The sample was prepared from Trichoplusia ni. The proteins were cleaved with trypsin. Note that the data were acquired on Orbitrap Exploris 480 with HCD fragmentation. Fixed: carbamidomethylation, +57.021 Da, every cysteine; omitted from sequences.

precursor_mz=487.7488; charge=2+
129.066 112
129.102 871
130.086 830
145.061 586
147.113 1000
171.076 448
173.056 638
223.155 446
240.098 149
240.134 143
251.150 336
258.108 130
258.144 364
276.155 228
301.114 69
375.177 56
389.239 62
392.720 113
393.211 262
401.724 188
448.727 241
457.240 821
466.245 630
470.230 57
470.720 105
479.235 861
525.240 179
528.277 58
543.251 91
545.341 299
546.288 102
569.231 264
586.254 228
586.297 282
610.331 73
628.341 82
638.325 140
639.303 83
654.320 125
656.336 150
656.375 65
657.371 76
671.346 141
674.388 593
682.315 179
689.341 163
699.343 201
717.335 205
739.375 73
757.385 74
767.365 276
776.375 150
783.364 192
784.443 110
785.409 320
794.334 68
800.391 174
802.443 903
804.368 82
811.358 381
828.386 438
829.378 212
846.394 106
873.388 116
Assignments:
- y1, 147.113
- y2, 276.155
- y3, 389.239
- y4, 545.341
- y5, 674.388
- y6, 802.443
- y6 2+, 401.724
- b1, 173.056
- b2, 301.114
- b4, 586.254
- b5, 699.343
- b6, 828.386
- y1-H2O, 129.102
- y1-NH3, 130.086
- y2-H2O, 258.144
- y5-H2O, 656.375
- y6-NH3, 785.409
- y6-H2O 2+, 392.720
- y6-NH3 2+, 393.211
- b4-NH3, 569.231
- b5-NH3, 682.315
- b6-NH3, 811.358
- a1, 145.061
- a5, 671.346
- a6, 800.391
- p-NH3 2+, 479.235
- internal-QE-H2O, 240.098
- internal-QE, 258.108
- internal-ERIE, 528.277
Assignment: (carb)-EQERIEK
Estimated confidence: 90%
Chemical formula: C39H67N13O16
Calculated monoisotopic mass: 973.4829 Da
Error: +0.2 ppm
Species: Trichoplusia ni
Observed mass: 973.483 Da
Residues whose order the peaks leave open: none